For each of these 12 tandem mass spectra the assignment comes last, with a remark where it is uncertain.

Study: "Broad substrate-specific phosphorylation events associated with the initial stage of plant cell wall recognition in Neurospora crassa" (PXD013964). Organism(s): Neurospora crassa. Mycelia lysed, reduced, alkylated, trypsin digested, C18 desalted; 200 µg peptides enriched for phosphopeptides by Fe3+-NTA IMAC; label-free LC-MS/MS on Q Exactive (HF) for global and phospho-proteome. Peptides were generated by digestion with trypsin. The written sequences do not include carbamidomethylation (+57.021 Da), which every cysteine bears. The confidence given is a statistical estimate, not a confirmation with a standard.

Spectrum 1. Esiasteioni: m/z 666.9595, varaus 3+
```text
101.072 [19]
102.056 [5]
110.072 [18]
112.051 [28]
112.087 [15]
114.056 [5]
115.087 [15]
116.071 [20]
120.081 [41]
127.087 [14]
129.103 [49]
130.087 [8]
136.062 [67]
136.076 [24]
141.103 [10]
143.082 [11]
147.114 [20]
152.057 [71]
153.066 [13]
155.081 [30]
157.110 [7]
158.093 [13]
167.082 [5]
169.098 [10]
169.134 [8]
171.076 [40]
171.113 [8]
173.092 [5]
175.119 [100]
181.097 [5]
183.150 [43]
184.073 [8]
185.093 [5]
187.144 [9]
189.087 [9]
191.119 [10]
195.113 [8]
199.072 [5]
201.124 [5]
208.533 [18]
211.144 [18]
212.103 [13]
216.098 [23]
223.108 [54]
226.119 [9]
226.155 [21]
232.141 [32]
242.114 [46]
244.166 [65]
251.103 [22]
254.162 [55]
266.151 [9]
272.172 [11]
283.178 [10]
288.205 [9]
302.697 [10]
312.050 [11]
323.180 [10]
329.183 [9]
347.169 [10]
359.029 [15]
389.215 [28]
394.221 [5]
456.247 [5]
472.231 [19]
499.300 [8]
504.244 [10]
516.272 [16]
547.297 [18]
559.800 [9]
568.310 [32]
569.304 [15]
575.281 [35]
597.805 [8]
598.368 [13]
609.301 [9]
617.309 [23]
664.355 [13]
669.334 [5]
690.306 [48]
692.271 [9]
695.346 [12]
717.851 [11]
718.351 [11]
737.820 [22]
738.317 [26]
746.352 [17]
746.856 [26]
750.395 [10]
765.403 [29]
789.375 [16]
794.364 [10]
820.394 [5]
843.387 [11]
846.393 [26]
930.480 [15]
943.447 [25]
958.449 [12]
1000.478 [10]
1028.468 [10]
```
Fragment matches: immonium R-NH3 (112.087), y1-H2O+ (157.110), y1-NH3+ (158.093), y1+ (175.119), y3++ (195.113), internal-GPG (212.103), b2+ (254.162), b3-H3PO4+ (323.180), y3+ (389.215), b4-H3PO4+ (394.221), y9++ (472.231), y4+ (504.244), y5+ (575.281), y6+ (690.306), b6-H2O+ (692.271), y7+ (789.375), y8+ (846.393), y9+ (943.447), b10-H3PO4+ (958.449), y10+ (1000.478)
Top candidate: RPS(ph)AMSTSTGPGVDADVDR (toss-up) / RPSAMS(ph)TSTGPGVDADVDR (long shot) / RPSAMST(ph)STGPGVDADVDR (long shot) / RPSAMSTS(ph)TGPGVDADVDR (long shot)

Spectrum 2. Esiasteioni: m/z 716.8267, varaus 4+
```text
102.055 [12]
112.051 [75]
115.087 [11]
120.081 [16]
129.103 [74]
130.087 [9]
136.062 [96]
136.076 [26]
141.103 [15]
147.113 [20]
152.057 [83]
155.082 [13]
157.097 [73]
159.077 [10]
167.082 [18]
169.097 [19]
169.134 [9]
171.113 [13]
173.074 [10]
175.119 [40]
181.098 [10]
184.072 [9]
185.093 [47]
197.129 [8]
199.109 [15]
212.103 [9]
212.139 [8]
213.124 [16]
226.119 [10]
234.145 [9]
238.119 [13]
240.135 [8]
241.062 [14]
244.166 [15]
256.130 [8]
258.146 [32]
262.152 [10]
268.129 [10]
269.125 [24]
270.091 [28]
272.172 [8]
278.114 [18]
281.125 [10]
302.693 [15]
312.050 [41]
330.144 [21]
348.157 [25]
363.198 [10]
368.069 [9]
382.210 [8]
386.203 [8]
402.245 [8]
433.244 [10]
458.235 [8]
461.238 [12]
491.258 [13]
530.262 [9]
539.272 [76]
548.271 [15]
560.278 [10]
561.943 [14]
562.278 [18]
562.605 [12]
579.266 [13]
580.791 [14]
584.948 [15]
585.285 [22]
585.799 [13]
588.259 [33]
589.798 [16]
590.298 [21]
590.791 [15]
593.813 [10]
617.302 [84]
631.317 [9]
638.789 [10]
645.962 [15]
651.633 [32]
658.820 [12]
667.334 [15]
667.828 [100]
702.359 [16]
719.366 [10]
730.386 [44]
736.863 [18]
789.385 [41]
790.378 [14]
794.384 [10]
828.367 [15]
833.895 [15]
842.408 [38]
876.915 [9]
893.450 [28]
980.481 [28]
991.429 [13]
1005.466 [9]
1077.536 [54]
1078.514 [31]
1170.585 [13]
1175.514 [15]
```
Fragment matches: a2+ (157.097), b2-H2O+ (167.082), y1+ (175.119), b2+ (185.093), b3-H2O+ (238.119), b3+ (256.130), y3+ (402.245), y11++ (585.799), y5+ (631.317), y6+ (702.359), y7+ (789.385), y11+ (1170.585)
Top candidate: PSATT(ph)ASTNGANGASASPAPGNLSANDNIR (long shot) / PSAT(ph)TASTNGANGASASPAPGNLSANDNIR (long shot) / PSATTAS(ph)TNGANGASASPAPGNLSANDNIR (long shot) / PSATTAST(ph)NGANGASASPAPGNLSANDNIR (long shot)

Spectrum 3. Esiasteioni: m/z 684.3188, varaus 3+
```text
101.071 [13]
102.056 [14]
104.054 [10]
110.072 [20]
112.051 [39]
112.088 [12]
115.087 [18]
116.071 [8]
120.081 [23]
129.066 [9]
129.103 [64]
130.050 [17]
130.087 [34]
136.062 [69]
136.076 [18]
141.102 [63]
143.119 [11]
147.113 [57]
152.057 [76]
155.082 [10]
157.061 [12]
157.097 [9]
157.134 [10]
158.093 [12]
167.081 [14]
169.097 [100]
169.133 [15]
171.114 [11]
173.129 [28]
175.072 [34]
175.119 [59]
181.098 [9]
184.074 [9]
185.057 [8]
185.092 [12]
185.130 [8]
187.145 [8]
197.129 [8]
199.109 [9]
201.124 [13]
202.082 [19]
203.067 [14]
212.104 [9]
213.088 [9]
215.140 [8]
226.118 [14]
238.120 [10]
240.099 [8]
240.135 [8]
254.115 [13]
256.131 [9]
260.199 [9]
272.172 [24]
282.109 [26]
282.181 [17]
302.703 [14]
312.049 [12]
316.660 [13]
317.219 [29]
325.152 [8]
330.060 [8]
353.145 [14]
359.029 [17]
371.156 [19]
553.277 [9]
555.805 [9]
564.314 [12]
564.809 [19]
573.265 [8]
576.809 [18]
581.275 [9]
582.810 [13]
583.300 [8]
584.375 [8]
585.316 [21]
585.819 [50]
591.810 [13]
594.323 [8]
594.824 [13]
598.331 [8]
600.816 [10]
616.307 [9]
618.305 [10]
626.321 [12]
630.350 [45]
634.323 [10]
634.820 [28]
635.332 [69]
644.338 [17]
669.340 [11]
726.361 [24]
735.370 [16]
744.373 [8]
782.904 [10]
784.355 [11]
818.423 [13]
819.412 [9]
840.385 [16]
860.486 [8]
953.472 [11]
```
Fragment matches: immonium E (102.056), immonium R-NH3 (112.088), y1-H2O+ (129.103), y1-NH3+ (130.087), y1+ (147.113), a2+ (175.072), b2-H2O+ (185.057), b2+ (203.067), y2+ (260.199), b3-H2O+ (282.109), y3+ (317.219), b4-H2O+ (353.145), b4+ (371.156), y11-H3PO4++ (591.810), y6+ (630.350), y14-H3PO4++ (735.370), y14++ (784.355)
Top candidate: DSPALTADERPST(ph)PSEGLK (toss-up) / DSPALT(ph)ADERPSTPSEGLK (long shot) / DSPALTADERPS(ph)TPSEGLK (long shot)

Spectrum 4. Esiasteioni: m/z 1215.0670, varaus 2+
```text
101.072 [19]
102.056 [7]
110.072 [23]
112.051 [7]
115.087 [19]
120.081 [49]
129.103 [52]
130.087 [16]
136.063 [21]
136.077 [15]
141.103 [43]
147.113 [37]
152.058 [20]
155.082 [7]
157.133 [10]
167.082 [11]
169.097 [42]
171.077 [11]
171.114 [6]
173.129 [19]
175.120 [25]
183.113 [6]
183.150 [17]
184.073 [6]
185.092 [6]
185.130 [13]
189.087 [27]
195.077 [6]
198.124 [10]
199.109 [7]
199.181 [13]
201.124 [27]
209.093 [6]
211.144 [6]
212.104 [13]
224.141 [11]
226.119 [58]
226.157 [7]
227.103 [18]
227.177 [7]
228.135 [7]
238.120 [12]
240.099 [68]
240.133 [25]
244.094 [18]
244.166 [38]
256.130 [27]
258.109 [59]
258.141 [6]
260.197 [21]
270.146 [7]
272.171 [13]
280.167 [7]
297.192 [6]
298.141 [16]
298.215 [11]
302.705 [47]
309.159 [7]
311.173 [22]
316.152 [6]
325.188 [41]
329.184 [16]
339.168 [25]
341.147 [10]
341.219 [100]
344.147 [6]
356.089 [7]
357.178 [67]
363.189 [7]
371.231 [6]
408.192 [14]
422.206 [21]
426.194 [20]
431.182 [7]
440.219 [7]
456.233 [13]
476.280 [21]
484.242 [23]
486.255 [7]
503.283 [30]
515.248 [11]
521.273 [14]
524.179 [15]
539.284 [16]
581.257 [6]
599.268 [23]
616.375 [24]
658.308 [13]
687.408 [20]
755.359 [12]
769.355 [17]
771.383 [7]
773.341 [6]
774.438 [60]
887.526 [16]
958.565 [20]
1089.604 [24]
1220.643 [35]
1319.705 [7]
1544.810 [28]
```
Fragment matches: immonium Q (101.072), immonium E (102.056), y1-H2O+ (129.103), y1-NH3+ (130.087), y1+ (147.113), b2-H2O+ (171.077), b2+ (189.087), b3-H3PO4+ (258.109), y2+ (260.197), internal-SLD-H2O (298.141), internal-SLD (316.152), internal-PQV (325.188), internal-DPQ (341.147), internal-LDD (344.147), b3+ (356.089), b4-H3PO4+ (357.178), y3-H2O+ (371.231), internal-SLDD (431.182), internal-DPQV (440.219), y4-NH3+ (486.255), y4+ (503.283), b5-H2O+ (524.179), y5+ (616.375), internal-PQVMMA (658.308), y6+ (687.408), y7+ (774.438), y8+ (887.526), y9+ (958.565), y10+ (1089.604), y11+ (1220.643), y12+ (1319.705), y14+ (1544.810)
Top candidate: STS(ph)VSLDDPQVMMAISALNELK (likely) / S(ph)TSVSLDDPQVMMAISALNELK (long shot) / STSVS(ph)LDDPQVMMAISALNELK (long shot)

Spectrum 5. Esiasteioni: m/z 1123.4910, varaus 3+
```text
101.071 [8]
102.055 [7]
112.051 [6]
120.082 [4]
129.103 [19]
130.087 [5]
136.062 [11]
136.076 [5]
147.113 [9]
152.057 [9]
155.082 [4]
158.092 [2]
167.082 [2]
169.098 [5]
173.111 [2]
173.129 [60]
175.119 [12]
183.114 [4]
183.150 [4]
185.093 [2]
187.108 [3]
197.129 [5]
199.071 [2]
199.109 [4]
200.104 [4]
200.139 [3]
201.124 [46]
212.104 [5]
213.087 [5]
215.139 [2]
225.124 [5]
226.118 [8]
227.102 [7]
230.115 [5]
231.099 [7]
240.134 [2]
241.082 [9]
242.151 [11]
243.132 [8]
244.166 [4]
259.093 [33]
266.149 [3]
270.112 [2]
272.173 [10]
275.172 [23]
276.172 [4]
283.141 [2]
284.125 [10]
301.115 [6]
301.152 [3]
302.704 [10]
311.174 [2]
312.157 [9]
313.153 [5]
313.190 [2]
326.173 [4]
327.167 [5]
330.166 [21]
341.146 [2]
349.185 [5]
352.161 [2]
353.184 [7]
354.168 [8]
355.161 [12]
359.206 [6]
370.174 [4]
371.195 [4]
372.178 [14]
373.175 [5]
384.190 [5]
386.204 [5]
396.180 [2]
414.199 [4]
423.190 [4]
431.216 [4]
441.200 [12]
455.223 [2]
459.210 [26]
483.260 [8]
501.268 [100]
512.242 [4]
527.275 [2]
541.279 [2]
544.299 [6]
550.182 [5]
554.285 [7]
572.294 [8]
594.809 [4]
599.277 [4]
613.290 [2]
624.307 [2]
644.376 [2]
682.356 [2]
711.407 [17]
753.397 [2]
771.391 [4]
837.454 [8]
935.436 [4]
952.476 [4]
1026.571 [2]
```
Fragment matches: immonium Q (101.071), immonium E (102.055), y1-H2O+ (129.103), y1-NH3+ (130.087), y1+ (147.113), a2+ (173.129), b2-H2O+ (183.114), internal-PE-CO (199.109), internal-QA (200.104), y2-H2O+ (200.139), b2+ (201.124), internal-ASA-H2O (212.104), internal-PE (227.102), internal-ASA (230.115), internal-EE-CO (231.099), internal-EE-H2O (241.082), internal-LQ (242.151), internal-EE (259.093), y3+ (275.172), internal-PEG (284.125), internal-ASAA (301.152), b3-H2O+ (312.157), internal-LQA (313.190), b3+ (330.166), internal-ELQ-H2O (353.184), internal-LEE-H2O (354.168), internal-PEGA (355.161), internal-ELQ (371.195), internal-LEE (372.178), y4-H2O+ (386.204), a4+ (431.216), b4-H2O+ (441.200), b4+ (459.210), y5-H2O+ (483.260), y5+ (501.268), a5+ (544.299), b5-H2O+ (554.285), b5+ (572.294), y7+ (711.407), b7+ (771.391), y9-H3PO4+ (837.454), y10-H3PO4+ (952.476)
Top candidate: SLEELQASAASAATAKADDDEEDDGS(ph)PIPEGAK (very likely)
Share of listed intensity explained: 70%
Cleavages seen: 9 of 32

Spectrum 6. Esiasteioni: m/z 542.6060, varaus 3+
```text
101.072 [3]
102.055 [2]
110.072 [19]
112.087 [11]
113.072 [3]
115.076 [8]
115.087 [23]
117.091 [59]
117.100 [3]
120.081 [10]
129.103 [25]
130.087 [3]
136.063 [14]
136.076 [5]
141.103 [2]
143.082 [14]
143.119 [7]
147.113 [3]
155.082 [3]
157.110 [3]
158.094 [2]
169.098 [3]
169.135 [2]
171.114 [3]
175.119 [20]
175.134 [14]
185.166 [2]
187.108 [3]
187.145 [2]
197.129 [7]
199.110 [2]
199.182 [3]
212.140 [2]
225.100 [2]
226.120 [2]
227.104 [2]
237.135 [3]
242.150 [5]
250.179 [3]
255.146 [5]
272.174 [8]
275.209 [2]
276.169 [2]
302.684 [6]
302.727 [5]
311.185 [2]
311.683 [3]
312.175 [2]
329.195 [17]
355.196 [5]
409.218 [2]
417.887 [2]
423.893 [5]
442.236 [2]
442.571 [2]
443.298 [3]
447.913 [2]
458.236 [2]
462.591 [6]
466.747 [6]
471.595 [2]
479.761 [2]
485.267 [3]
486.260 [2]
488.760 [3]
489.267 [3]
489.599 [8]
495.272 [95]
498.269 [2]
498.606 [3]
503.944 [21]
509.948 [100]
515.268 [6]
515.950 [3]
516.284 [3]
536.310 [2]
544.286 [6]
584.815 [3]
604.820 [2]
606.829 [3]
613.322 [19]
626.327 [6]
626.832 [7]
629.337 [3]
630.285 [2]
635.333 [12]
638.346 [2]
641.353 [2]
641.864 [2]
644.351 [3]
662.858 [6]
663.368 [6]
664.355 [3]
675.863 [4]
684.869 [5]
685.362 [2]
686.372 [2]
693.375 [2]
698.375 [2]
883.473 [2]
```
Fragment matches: immonium H (110.072), immonium R-NH3 (112.087), a2+ (115.087), b2+ (143.082), y1-H2O+ (157.110), y1-NH3+ (158.094), y1+ (175.119), b3+ (242.150), y3-H2O+ (311.185), y5++ (311.683), y3+ (329.195), y6++ (355.196), y9-H3PO4++ (488.760), prec-H3PO4+++ (509.948), y13-H3PO4++ (693.375)
Top candidate: AAVGPRPTS(ph)SHRPGR (toss-up) / AAVGPRPT(ph)SSHRPGR (long shot) / AAVGPRPTSS(ph)HRPGR (long shot)

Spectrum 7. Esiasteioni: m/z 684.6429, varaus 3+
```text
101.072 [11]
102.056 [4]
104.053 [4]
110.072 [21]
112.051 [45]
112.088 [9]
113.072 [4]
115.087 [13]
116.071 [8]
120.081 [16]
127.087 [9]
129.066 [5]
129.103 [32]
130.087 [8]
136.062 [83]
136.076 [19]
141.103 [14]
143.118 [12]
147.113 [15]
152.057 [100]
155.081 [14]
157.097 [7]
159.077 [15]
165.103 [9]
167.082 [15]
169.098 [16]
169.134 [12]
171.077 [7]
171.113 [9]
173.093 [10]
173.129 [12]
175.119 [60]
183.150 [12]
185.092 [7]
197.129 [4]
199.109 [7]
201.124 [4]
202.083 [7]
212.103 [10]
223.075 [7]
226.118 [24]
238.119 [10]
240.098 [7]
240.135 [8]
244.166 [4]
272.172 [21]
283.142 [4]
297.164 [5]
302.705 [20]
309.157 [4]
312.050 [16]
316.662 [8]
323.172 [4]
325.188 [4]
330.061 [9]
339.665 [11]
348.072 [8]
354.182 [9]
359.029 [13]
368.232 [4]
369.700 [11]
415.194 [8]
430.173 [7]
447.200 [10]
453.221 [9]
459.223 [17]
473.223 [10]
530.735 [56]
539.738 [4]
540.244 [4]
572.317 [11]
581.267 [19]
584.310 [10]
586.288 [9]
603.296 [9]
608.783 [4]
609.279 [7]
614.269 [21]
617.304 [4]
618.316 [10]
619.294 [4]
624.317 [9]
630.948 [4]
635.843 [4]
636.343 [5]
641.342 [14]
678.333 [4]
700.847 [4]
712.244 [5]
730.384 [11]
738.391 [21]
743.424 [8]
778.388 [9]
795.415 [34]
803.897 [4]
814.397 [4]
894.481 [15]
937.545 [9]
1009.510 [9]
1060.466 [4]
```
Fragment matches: immonium Q (101.072), immonium H (110.072), immonium R-NH3 (112.088), immonium Y (136.076), y1+ (175.119), internal-GPG (212.103), internal-GPGP (309.157), y7++ (369.700), internal-PPHD (447.200), b8-H3PO4++ (473.223), b9-H3PO4++ (530.735), y5+ (584.310), b11-H3PO4++ (608.783), b5-H3PO4+ (614.269), y6-NH3+ (624.317), y6+ (641.342), b5+ (712.244), y7+ (738.391), y8-NH3+ (778.388), y8+ (795.415), y9+ (894.481), y10+ (1009.510), b9-H3PO4+ (1060.466)
Top candidate: (pyro)-QNS(ph)YRPPHDVGPGPSPQR (very likely)
Share of listed intensity explained: 29%
Cleavages seen: 8 of 17

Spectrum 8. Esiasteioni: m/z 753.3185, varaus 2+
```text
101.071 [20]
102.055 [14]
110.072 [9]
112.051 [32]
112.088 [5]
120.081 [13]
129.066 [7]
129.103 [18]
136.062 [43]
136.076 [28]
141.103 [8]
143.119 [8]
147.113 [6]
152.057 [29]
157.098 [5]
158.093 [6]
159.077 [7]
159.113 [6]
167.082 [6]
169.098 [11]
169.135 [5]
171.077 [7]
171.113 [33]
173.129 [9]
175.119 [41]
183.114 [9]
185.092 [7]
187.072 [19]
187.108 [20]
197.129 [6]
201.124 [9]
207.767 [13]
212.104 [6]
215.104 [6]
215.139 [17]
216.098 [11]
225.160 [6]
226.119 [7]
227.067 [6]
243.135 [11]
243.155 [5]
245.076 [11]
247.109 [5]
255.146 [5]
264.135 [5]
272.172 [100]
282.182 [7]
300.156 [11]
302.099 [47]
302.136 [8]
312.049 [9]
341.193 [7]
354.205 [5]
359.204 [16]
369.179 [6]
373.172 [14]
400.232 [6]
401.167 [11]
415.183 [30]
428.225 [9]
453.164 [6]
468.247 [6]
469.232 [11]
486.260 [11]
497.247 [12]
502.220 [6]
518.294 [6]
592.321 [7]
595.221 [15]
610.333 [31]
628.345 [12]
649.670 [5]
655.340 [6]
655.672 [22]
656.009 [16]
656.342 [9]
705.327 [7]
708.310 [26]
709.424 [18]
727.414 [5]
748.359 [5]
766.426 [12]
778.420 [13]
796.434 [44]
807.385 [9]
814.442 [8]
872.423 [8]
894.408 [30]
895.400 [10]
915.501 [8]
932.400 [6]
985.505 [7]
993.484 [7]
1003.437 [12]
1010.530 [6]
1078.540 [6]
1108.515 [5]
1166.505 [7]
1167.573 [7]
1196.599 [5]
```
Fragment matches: immonium E (102.055), immonium R-NH3 (112.088), a2+ (143.119), y1-NH3+ (158.093), b2+ (171.113), y1+ (175.119), y2-NH3+ (255.146), y2+ (272.172), b3+ (300.156), internal-GED (302.099), internal-DVS (302.136), y3-H3PO4+ (341.193), internal-GEDV (401.167), b4+ (415.183), y4-H3PO4+ (428.225), y9-H3PO4++ (497.247), y5-H3PO4+ (595.221), y6-H3PO4+ (708.310), y8-H3PO4+ (894.408), y9-H3PO4+ (993.484), y10-H3PO4+ (1108.515)
Top candidate: IGEDVSVIS(ph)SS(ph)PR (toss-up) / IGEDVS(ph)VISSS(ph)PR (long shot) / IGEDVSVIS(ph)S(ph)SPR (long shot) / IGEDVS(ph)VISS(ph)SPR (long shot)

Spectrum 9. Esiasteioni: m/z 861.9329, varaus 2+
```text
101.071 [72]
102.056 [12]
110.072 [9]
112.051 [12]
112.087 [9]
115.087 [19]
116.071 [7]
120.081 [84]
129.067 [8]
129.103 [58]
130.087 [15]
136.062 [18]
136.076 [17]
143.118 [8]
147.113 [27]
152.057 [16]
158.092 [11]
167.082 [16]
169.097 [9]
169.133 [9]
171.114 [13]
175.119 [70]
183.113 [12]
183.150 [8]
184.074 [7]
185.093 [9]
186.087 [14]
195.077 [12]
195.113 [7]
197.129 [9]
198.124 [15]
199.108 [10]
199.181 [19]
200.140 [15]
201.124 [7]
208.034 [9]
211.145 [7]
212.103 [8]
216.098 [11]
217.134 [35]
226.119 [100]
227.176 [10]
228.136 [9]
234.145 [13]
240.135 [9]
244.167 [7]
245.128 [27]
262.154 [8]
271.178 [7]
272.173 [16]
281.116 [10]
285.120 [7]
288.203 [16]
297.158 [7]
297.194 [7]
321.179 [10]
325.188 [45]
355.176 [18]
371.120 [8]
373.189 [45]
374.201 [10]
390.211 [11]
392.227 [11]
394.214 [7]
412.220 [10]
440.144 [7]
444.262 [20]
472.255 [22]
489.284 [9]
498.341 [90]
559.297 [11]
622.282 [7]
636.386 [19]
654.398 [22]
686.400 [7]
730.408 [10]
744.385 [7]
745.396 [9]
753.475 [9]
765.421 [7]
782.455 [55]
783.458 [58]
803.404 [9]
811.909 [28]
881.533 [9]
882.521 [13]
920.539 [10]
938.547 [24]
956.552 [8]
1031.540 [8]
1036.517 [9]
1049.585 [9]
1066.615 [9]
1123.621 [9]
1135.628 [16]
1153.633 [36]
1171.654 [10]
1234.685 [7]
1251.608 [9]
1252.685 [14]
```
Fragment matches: immonium Q (101.071), immonium R-NH3 (112.087), immonium F (120.081), y1-NH3+ (158.092), y1+ (175.119), a2+ (217.134), b2+ (245.128), y2-NH3+ (271.178), y2+ (288.203), internal-PQV (325.188), b3-H2O+ (355.176), b3+ (373.189), internal-PQVS (412.220), a4+ (444.262), b4+ (472.255), y4+ (498.341), y6-H3PO4+ (654.398), y9-H3PO4+ (938.547), y9+ (1036.517), y11-H3PO4+ (1153.633), y11+ (1251.608)
Top candidate: FPQVSQGQVSS(ph)PIIR (likely) / FPQVSQGQVS(ph)SPIIR (long shot)

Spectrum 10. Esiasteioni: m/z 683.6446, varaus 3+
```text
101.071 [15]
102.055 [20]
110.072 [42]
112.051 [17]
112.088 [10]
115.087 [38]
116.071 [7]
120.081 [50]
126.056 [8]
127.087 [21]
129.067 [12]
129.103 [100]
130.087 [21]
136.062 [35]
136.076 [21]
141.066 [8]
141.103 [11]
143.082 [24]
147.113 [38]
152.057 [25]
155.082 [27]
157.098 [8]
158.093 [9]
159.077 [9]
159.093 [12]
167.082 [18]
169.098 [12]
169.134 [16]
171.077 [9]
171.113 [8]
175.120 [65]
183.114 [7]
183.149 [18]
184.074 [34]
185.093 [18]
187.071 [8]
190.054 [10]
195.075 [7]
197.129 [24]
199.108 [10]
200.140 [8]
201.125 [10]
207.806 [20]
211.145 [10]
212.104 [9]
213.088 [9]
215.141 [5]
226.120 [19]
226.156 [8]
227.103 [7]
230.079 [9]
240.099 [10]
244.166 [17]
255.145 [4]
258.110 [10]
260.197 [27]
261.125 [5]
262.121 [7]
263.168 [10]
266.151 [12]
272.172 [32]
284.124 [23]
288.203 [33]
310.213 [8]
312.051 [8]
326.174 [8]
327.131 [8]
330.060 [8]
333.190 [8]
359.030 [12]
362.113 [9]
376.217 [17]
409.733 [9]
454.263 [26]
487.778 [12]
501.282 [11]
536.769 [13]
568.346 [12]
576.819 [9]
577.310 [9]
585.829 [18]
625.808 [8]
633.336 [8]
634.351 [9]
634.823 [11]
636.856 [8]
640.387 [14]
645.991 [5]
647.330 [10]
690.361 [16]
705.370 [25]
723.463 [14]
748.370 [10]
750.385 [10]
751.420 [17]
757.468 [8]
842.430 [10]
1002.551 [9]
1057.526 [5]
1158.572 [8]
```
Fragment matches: immonium Q (101.071), immonium E (102.055), immonium H (110.072), immonium R-NH3 (112.088), immonium F (120.081), a2+ (127.087), b2+ (155.082), y1-NH3+ (158.093), y1+ (175.120), b3+ (284.124), y3+ (333.190), y6+ (705.370), y7+ (842.430), y9+ (1057.526), y10+ (1158.572)
Top candidate: GPEMLS(ph)PVTSQHPFQSAR (very likely)
Share of listed intensity explained: 22%
Cleavages seen: 8 of 17

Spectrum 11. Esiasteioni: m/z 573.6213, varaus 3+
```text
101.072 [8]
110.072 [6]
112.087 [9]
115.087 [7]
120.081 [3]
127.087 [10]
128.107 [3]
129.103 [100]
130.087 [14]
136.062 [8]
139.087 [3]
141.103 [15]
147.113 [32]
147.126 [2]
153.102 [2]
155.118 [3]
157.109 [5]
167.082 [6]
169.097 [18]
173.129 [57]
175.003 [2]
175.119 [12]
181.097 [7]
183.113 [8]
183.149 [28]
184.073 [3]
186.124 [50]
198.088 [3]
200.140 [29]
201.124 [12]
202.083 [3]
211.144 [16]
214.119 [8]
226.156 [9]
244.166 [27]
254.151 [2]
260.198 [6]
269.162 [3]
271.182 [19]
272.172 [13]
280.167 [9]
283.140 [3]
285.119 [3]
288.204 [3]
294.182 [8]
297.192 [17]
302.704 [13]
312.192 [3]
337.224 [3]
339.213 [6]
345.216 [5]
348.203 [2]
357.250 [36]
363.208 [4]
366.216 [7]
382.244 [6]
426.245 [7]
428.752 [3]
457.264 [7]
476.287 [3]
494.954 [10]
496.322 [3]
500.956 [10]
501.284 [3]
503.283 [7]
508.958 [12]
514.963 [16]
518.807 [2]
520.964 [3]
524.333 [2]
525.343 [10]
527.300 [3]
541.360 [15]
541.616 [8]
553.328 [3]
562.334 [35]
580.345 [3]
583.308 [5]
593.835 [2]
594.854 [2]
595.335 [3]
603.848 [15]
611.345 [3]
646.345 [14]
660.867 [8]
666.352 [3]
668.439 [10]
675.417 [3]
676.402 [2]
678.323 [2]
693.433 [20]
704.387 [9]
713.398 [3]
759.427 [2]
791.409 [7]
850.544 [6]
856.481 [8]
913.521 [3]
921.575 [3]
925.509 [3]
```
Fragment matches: immonium R-NH3 (112.087), y1-H2O+ (157.109), y1+ (175.119), a2+ (186.124), b2+ (214.119), y4++ (271.182), y2+ (272.172), b3-H2O+ (283.140), y6-H2O++ (363.208), y7++ (428.752), y8++ (457.264), y4-NH3+ (524.333), y4+ (541.360), y10-H2O++ (553.328), y10++ (562.334), internal-PLGLSD (583.308), y11-H3PO4++ (603.848), y12-H3PO4++ (660.867), y13-H3PO4++ (704.387), y8+ (913.521)
Top candidate: NVSNT(ph)PLGLSDIRPR (very likely)
Share of listed intensity explained: 23%
Cleavages seen: 7 of 14

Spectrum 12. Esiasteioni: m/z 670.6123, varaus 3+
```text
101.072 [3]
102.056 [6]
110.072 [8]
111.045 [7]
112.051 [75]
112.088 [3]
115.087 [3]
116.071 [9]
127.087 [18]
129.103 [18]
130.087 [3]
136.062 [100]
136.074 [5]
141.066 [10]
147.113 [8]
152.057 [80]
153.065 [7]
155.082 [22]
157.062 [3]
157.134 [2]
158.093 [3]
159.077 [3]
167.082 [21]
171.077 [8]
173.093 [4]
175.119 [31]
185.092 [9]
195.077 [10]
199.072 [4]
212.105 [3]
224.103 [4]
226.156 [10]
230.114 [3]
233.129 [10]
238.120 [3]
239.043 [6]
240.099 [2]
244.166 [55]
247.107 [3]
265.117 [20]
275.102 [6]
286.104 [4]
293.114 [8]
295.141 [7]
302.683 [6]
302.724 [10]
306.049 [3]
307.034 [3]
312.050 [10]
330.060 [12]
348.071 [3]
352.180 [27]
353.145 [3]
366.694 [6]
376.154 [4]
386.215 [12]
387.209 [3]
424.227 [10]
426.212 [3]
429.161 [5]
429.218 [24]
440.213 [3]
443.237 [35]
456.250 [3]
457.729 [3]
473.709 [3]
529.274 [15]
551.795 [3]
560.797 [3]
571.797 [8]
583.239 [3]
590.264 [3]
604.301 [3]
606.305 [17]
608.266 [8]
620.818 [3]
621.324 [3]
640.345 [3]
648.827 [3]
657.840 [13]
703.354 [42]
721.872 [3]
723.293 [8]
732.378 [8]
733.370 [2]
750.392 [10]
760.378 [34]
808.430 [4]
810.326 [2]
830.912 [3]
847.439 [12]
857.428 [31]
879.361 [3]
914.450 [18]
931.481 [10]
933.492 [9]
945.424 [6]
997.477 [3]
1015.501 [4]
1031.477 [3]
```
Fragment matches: immonium E (102.056), immonium R-NH3 (112.088), immonium Y (136.074), b2-H3PO4+ (141.066), y1-NH3+ (158.093), y1+ (175.119), internal-GPG (212.105), b3-H3PO4+ (238.120), b2+ (239.043), b4-H3PO4+ (295.141), y6++ (352.180), y3+ (386.215), y4-NH3+ (426.212), internal-PSED (429.161), y8++ (429.218), y4+ (443.237), y9++ (457.729), internal-PGPSED (583.239), y5+ (606.305), b7-H3PO4+ (608.266), y6+ (703.354), b8-H3PO4+ (723.293), y7+ (760.378), b9-H3PO4+ (810.326), y8+ (857.428), y9+ (914.450), y10+ (1015.501)
Top candidate: AS(ph)PGPSEDSSTGPGPYGPNR (likely) / ASPGPS(ph)EDSSTGPGPYGPNR (long shot) / ASPGPSEDSS(ph)TGPGPYGPNR (long shot)